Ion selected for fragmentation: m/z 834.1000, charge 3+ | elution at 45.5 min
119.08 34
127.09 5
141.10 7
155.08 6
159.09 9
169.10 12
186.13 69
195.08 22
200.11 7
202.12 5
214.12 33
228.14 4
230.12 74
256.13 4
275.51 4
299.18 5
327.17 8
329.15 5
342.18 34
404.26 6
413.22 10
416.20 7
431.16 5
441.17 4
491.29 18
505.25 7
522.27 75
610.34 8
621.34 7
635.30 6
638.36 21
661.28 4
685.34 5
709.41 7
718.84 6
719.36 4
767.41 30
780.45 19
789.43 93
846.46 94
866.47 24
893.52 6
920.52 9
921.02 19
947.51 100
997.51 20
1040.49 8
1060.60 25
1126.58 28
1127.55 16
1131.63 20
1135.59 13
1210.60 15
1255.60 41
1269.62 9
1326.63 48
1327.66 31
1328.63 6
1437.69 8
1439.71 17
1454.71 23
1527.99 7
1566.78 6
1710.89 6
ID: [Carbamyl]-ARVHGLRNVQAEEMVEFSSGLK
How sure: 0.90
Modifications: carbamylation on the N-terminus
Formula: C106H174N34O34S
Monoisotopic mass: 2499.2652 Da
Mass error: +5.2 ppm
Species: Homo sapiens
Precursor neutral mass: 2499.278 Da
Fragment matches: 404.26 = y_4, 491.29 = y_5, 638.36 = y_6, 767.41 = y_7, 866.47 = y_8, 997.51 = y_9, 1255.60 = y_11, 1326.63 = y_12, 1454.71 = y_13, 1437.69 = y_13-17
Probable second peptide in the scan: TQWEDPRLENVAITGPAVPYSR, charge 3, m/z 833.76; its peaks: 230.12 = b_2, 416.20 = b_3, 522.27 = y_4, 621.34 = y_5, 789.43 = y_7, 846.46 = y_8, 947.51 = y_9, 1060.60 = y_10, 1131.63 = y_11, 1439.71 = b_12

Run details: This one is from Homo sapiens. For these spectra the fragmentation method was HCD.